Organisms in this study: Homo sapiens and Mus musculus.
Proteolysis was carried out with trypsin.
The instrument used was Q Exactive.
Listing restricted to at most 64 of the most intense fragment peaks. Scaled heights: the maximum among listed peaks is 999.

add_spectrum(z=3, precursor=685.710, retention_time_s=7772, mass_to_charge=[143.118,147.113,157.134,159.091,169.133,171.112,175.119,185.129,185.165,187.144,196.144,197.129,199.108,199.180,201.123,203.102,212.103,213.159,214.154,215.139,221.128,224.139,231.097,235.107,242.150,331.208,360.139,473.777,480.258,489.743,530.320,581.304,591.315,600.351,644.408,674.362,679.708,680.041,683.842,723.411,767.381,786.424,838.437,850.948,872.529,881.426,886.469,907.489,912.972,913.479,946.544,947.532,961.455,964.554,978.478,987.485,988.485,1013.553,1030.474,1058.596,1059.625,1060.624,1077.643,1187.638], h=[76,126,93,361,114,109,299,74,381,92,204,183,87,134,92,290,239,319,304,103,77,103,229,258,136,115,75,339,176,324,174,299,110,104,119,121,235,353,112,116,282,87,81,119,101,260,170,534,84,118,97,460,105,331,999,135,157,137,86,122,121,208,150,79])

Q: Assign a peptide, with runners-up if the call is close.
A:
- QILLRPNEIPNWTAFSR (99%)

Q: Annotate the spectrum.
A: 175.119 [y1], 480.258 [y4], 581.304 [y5], 767.381 [y6], 881.426 [y7], 978.478 [y8], 489.743 [y8++], 850.948 [y14++], 907.489 [y15++], 242.150 [b2], 964.554 [b8], 1077.643 [b9], 961.455 [y8-NH3], 224.139 [b2-H2O], 946.544 [b8-H2O], 947.532 [b8-NH3], 473.777 [b8-H2O++], 1059.625 [b9-H2O], 1060.624 [b9-NH3], 530.320 [b9-H2O++], 214.154 [a2], 679.708 [p-H2O+++], 212.103 [int. PN], 235.107 [int. FS], 159.091 [imm(W)], 680.041 [p-H2O+++ isotope]

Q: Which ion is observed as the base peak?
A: m/z 978.478 = y8; the last 8 residues (PNWTAFSR), charge 1+.

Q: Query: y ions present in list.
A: y1, y4, y5, y6, y7, y8, y14 and y15.